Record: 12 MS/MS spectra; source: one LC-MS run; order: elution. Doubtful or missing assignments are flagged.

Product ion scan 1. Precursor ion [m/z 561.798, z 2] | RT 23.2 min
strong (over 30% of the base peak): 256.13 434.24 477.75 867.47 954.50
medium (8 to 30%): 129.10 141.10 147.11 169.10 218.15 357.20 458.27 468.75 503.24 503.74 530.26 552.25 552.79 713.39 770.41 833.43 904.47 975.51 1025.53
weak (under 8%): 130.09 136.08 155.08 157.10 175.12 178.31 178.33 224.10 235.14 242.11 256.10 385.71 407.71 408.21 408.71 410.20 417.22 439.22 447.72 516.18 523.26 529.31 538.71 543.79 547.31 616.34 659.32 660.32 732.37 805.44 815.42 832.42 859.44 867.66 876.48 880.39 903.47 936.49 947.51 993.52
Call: PASPGPSAPVSR
Estimated confidence: 90%
Formula: C48H79N15O16
Bond coverage: 9 of 11
Peak annotations: a2 141.10 | internal PG 155.08 | b2 169.10 | y1 175.12 | internal SPG-H2O 224.10 | internal SPG 242.11 | b3 256.13 | y7 2+ 357.20 | y8 2+ 385.71 | b5 410.20 | y9 2+ 434.24 | y4 458.27 | y10-H2O 2+ 468.75 | y10 2+ 477.75 | y5 529.31 | p-H2O 2+ 552.79 | y6 616.34 | y7 713.39 | y8 770.41 | y9 867.47 | y10-H2O 936.49 | y10 954.50 | y11 1025.53

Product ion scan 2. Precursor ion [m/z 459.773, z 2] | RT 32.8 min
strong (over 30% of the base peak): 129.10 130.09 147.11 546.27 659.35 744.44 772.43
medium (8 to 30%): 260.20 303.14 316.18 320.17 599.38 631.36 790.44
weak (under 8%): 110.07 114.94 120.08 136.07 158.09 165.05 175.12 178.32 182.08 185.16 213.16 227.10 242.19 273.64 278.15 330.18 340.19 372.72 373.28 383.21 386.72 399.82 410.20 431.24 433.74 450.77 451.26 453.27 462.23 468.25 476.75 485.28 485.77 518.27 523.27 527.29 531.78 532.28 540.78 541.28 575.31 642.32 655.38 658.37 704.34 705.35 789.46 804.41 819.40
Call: YRPELLK
Estimated confidence: 30%
Peak annotations: y1-H2O 129.10 | y1-NH3 130.09 | imm Y 136.07 | y1 147.11 | internal PE 227.10 | y2-H2O 242.19 | y2 260.20 | b4 2+ 273.64 | b2-NH3 303.14 | b2 320.17 | b5 2+ 330.18 | internal PEL 340.19 | y3 373.28 | b6 2+ 386.72 | p-H2O 2+ 450.77 | p-NH3 2+ 451.26 | internal PELL 453.27 | a4 518.27 | b4 546.27 | y5 599.38 | a5 631.36 | b5-NH3 642.32 | b5 659.35 | a6 744.44 | b6 772.43

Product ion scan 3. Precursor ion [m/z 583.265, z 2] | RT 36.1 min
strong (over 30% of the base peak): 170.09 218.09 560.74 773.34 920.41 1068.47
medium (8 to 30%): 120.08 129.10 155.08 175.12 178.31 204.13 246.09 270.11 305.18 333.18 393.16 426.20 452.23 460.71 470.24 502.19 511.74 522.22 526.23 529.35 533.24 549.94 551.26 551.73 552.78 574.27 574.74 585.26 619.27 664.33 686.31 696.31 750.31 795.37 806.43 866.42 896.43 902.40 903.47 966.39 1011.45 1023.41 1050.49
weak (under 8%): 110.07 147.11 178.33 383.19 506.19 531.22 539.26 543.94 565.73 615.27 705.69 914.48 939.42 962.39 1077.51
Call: not identified

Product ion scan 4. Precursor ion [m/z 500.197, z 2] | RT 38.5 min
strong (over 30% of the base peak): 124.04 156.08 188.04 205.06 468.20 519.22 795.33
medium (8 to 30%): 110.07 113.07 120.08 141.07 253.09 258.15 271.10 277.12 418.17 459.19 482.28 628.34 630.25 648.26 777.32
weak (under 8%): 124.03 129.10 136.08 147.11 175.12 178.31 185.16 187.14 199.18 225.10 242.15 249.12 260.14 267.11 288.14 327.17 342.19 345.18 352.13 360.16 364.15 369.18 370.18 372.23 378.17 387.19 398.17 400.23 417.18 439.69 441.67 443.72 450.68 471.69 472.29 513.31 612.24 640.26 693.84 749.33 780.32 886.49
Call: no reliable match

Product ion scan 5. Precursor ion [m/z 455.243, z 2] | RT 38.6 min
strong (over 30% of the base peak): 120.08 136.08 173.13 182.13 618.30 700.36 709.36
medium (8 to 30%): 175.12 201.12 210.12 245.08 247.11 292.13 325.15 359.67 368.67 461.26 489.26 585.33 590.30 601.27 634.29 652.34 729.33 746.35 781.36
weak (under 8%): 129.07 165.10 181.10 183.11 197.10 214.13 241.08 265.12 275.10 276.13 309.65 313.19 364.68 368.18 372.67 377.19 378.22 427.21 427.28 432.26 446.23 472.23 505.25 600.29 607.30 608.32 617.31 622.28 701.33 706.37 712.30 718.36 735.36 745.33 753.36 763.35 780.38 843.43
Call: SIGGYSLGR
Estimated confidence: 35%
Peak annotations: imm Y 136.08 | a2 173.13 | y1 175.12 | b2-H2O 183.11 | b2 201.12 | y2-H2O 214.13 | y4 432.26 | p-H2O 2+ 446.23 | y6 652.34 | y7 709.36 | b8 735.36

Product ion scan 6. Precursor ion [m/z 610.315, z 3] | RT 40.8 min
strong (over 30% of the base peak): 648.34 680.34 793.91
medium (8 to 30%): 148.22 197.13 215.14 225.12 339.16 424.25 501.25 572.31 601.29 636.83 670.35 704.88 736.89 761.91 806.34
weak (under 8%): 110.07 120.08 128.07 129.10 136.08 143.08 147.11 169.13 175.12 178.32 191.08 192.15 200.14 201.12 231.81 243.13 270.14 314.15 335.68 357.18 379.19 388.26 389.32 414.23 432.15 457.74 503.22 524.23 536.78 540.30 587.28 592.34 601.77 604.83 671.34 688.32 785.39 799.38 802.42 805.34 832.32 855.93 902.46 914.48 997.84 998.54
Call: no peptide assigned

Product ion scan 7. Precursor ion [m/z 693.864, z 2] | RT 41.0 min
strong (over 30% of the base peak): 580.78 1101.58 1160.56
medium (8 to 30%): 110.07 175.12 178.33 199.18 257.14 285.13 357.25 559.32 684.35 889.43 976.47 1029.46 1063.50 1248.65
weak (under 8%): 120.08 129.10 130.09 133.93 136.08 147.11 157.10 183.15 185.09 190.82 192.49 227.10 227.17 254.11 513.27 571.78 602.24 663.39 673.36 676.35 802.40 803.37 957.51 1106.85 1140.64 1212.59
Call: LLPSSSENPSSLR
Estimated confidence: 99%
Formula: C58H99N17O22
Bond coverage: 8 of 12
Peak annotations: internal PS-CO 157.10 | y1 175.12 | internal PS 185.09 | a2 199.18 | b2 227.17 | y5 559.32 | y11-H2O 2+ 571.78 | y11 2+ 580.78 | internal PSSSEN 602.24 | y6 673.36 | y7 802.40 | y8 889.43 | y9 976.47 | y10 1063.50 | y11 1160.56 | b12 1212.59

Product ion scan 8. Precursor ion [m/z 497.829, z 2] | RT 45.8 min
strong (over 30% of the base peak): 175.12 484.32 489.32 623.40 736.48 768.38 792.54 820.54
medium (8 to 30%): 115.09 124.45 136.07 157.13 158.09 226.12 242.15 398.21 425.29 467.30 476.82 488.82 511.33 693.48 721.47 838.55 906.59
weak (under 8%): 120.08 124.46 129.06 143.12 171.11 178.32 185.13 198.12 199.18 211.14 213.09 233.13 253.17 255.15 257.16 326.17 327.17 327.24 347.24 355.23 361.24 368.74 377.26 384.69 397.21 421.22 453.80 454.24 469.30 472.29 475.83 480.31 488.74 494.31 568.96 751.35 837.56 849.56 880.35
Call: AGLLRPLVR
Estimated confidence: 80%
Peak annotations: b2 129.06 | internal GL-CO 143.12 | y1-NH3 158.09 | internal GL 171.11 | y1 175.12 | internal PL 211.14 | b3 242.15 | y2-NH3 257.16 | a4 327.24 | b4 355.23 | b7 2+ 361.24 | y6-NH3 2+ 368.74 | y6 2+ 377.26 | y7-NH3 2+ 425.29 | y8-NH3 2+ 453.80 | y4-NH3 467.30 | y4 484.32 | p-H2O 2+ 488.82 | p-NH3 2+ 489.32 | b5-NH3 494.31 | b5 511.33 | y5-NH3 623.40 | a7 693.48 | b7 721.47 | y6-NH3 736.48 | a8 792.54 | b8 820.54 | y7-NH3 849.56 | y8-NH3 906.59

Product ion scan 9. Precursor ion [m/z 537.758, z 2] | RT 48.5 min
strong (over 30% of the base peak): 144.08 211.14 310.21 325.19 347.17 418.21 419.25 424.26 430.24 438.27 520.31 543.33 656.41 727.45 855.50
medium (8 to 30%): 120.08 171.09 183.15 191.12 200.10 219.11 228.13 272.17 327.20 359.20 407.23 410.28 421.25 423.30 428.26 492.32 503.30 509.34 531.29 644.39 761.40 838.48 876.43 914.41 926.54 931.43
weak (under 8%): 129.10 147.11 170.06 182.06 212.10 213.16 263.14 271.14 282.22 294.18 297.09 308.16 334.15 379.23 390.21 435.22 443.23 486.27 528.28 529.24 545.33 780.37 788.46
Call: no peptide assigned

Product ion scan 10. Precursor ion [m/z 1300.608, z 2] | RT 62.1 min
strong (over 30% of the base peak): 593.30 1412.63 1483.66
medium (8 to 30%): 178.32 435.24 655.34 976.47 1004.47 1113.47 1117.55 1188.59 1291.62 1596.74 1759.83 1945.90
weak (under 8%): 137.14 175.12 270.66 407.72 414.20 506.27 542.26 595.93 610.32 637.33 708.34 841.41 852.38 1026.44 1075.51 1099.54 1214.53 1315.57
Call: unassigned

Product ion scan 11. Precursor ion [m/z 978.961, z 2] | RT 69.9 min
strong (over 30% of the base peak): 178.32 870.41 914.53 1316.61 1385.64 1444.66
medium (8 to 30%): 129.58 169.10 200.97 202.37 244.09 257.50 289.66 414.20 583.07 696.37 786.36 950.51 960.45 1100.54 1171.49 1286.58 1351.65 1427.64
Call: no peptide assigned

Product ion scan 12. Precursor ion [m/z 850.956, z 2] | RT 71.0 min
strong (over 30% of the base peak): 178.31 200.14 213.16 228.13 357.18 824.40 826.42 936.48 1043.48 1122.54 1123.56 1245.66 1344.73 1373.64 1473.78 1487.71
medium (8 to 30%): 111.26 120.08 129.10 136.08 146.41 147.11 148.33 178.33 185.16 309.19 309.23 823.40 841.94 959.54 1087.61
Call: no confident match

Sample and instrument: Species listed for the study: Yarrowia lipolytica and Rhodotorula toruloides. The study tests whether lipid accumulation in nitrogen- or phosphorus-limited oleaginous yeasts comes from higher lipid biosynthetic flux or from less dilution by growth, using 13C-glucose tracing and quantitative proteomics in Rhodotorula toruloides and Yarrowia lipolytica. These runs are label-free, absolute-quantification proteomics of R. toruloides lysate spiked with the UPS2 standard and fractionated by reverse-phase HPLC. Protein cleavage by trypsin. The fragments were produced by HCD.